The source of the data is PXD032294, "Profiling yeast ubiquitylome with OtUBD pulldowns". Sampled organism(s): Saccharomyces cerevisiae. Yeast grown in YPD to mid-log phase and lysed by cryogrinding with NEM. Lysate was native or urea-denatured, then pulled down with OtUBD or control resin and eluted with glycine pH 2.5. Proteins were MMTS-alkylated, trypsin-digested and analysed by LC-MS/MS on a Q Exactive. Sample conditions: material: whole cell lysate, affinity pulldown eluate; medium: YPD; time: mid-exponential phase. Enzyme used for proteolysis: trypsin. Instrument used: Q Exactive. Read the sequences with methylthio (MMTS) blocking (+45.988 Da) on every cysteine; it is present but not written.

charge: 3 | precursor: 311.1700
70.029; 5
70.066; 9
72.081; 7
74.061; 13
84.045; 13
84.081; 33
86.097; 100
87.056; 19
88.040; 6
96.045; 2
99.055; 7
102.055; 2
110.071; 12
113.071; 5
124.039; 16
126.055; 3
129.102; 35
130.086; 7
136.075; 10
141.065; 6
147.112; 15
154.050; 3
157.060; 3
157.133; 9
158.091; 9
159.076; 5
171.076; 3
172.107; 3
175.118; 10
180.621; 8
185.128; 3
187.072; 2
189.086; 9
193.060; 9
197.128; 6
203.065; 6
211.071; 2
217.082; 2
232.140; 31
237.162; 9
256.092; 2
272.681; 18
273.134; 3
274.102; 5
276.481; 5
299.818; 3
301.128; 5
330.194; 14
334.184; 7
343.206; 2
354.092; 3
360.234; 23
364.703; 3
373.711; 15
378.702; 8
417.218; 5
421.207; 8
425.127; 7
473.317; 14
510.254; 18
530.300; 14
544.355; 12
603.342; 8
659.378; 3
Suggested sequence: NASDALKGR
Est. probability: 99%
Mods: none
Molecular formula: C37H66N14O14
Monoisotopic mass: 930.4883 Da
Precursor mass error: -0.1 ppm
Explained intensity: 56%
Cleavages seen: 7 of 8
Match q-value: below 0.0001
Protein match: Small ribosomal subunit protein eS1B (RPS1B, P23248)
Order not fixed by the main ion series: N1-A2
Peak annotations:
| m/z | ion |
|---|---|
| 175.12 | y1 |
| 232.14 | y2 |
| 360.23 | y3 |
| 180.62 | y3^2 |
| 473.32 | y4 |
| 237.16 | y4^2 |
| 544.36 | y5 |
| 272.68 | y5^2 |
| 659.38 | y6 |
| 330.19 | y6^2 |
| 373.71 | y7^2 |
| 343.21 | y3-17 |
| 172.11 | y3-17^2 |
| 364.70 | y7-18^2 |
| 256.09 | b3-17 |
| 87.06 | a1 |
| 158.09 | a2 |
| 141.07 | internal-AS-18 |
| 157.13 | internal-AL-28 |
| 159.08 | internal-AS |
| 185.13 | internal-AL |
| 187.07 | internal-DA |
| 203.07 | internal-SD |
| 274.10 | internal-ASD |
| 84.08 | Imm-K-17 |
| 86.10 | Imm-L/I |
| 88.04 | Imm-D |